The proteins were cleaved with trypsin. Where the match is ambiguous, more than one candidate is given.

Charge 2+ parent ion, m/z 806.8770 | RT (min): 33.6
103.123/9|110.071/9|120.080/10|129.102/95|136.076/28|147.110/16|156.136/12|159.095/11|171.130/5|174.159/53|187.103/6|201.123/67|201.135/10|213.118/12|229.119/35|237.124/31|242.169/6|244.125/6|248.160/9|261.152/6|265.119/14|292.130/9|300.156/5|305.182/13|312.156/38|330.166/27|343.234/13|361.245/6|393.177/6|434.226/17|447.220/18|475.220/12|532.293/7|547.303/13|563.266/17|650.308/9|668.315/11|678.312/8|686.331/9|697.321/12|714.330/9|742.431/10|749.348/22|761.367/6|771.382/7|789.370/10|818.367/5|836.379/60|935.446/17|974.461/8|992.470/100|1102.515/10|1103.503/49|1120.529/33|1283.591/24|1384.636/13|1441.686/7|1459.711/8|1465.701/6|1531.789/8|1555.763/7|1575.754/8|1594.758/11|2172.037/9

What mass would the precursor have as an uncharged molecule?
1611.739 Da. Working: subtract the proton mass 1.00728 from the m/z, then multiply by 2.

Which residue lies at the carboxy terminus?
K = lysine.

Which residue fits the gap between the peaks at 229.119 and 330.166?
The match is threonine (T): gap 101.047, residue mass 101.048.

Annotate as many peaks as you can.
147.110 → y1+ +K
248.160 → y2+ +T
305.182 → y3+ +G
434.226 → y4+ +E
563.266 → y5+ +E
749.348 → y6+ +W
836.379 → y7+ +S
935.446 → y8+ +V
992.470 → y9+ +G
1120.529 → y10+ +Q
1283.591 → y11+ +Y
1384.636 → y12+ +T
229.119 → b2+ +DI
330.166 → b3+ +T
678.312 → b6+ +YQG
129.102 → y1-H2O+
818.367 → y7-H2O+
974.461 → y9-H2O+
1102.515 → y10-H2O+
1103.503 → y10-NH3+
312.156 → b3-H2O+
475.220 → b4-H2O+
201.123 → a2+
237.124 → internal TY-CO
265.119 → internal TY
292.130 → internal YQ
393.177 → internal TYQ
136.076 → imm(Y)

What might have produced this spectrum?
DITYQGVSWEEGTK, secure

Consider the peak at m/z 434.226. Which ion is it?
m/z 434.226 is due to y4+, that is, the last 4 residues (EGTK), charge 1+.

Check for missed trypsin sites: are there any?
Missed sites: 0.

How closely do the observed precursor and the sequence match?
The mass error is -1.4 ppm, as the calculated m/z is 806.8781.